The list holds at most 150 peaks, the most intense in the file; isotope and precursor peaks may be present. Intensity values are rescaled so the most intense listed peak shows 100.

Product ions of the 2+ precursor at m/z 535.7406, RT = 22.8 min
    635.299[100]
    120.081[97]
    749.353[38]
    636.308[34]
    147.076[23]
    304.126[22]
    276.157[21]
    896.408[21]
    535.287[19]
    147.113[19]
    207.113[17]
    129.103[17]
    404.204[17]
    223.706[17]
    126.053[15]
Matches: {"SSFNPFDEK": "99%"}
Calculated mass: 1069.4716 Da
Error: -4.7 ppm
Explained intensity: 82%
Bond coverage: 5 of 8
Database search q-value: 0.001
Species: Eubacterium maltosivorans
Observed mass: 1069.467 Da
Fragment annotation: 120.081 [immonium F]; 129.103 [y1-H2O]; 147.076 [a2]; 147.113 [y1]; 276.157 [y2]; 304.126 [b3-H2O]; 635.299 [y5]; 636.308 [y5 iso1]; 749.353 [y6]; 896.408 [y7]

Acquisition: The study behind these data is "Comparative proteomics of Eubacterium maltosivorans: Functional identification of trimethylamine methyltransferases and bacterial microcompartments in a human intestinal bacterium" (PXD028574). The sample originates from Eubacterium maltosivorans. The sample: material: cells; medium: basal medium with 2.5 g/L peptone and 2.5 g/L yeast extract; treatment: carnitine; dose: 20 mM; time: late exponential phase. The proteins were cleaved with trypsin. Acquisition: HCD on Orbitrap Exploris 480.